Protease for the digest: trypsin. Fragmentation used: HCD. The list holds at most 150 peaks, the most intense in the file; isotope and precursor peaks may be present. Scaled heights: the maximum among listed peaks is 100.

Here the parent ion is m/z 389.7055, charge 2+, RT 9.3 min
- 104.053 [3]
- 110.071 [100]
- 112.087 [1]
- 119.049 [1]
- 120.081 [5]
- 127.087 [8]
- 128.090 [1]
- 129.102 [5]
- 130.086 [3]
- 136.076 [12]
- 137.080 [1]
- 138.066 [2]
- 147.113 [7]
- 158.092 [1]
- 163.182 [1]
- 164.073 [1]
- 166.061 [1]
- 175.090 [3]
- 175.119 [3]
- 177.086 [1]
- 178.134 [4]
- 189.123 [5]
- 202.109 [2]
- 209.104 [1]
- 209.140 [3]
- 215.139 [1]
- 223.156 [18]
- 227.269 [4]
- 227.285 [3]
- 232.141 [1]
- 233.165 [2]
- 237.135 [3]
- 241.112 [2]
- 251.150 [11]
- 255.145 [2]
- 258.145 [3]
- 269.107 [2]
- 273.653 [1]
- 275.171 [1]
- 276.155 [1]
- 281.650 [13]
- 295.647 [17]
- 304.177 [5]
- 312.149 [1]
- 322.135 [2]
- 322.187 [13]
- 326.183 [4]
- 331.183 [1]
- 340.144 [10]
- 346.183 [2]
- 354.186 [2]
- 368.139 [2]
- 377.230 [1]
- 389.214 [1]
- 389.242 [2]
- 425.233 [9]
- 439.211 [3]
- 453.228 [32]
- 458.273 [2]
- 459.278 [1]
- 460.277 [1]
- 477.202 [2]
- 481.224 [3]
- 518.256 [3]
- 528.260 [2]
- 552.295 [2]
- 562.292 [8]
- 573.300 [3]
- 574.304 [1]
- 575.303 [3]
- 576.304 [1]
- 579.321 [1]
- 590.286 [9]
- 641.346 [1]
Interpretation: HIAMHVA
Posterior probability: 0.70
Other possibilities: anything else (0.30)
Precursor neutral mass: 777.396 Da
Peaks accounted for:
189.123 y2
326.183 y3
528.260 y5
641.346 y6
251.150 b2
322.187 b3
453.228 b4
590.286 b5
295.647 b5 2+
439.211 y4-H2O
304.177 b3-H2O
223.156 a2
425.233 a4
562.292 a5
209.140 int(HV-CO)
237.135 int(HV)
241.112 int(MH-CO)
269.107 int(MH)
340.144 int(AMH)
104.053 immonium M
110.071 immonium H